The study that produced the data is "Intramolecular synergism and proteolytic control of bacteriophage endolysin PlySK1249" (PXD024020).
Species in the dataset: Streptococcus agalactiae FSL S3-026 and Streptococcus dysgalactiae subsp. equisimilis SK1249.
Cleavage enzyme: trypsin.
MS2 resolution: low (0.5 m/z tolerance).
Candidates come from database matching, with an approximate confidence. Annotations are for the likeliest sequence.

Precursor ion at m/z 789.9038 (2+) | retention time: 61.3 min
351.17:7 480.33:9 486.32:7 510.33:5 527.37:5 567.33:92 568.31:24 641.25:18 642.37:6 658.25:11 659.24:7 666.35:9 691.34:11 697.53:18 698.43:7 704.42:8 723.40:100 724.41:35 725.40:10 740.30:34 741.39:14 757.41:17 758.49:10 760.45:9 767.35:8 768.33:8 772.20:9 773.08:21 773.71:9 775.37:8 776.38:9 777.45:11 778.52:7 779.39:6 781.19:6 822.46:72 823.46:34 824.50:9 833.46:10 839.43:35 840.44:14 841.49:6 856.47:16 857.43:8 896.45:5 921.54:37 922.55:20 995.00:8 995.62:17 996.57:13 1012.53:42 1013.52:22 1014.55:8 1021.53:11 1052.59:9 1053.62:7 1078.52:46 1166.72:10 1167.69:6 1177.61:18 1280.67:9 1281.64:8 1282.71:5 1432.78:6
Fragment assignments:
351.17: y3
480.33: y4
567.33: y5
666.35: y6
723.40: y7
822.46: y8
921.54: y9
1052.59: y10
1166.72: y11
1280.67: y12
697.53: y13^2
527.37: b5
658.25: b6
757.41: b7
856.47: b8
1012.53: b10
1432.78: b14
510.33: b5-NH3
641.25: b6-NH3
839.43: b8-NH3
896.45: b9-NH3
995.62: b10-NH3
568.31: y5 M+1
642.37: b6-NH3 M+1
724.41: y7 M+1
758.49: b7 M+1
823.46: y8 M+1
840.44: b8-NH3 M+1
857.43: b8 M+1
922.55: y9 M+1
996.57: b10-NH3 M+1
1013.52: b10 M+1
1053.62: y10 M+1
1167.69: y11 M+1
1281.64: y12 M+1
Rank 1: ANLNNMVVGVSEGFK
Estimated confidence: high, 99%
Modifications: none
Monoisotopic mass: 1577.7872 Da
Mass error: +3.7 ppm
Share of listed intensity explained: 70%
Backbone bonds with an ion: 12 of 14
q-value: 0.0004
Measured neutral mass: 1577.793 Da
Residues whose order the peaks leave open: A1-N2, G13-F14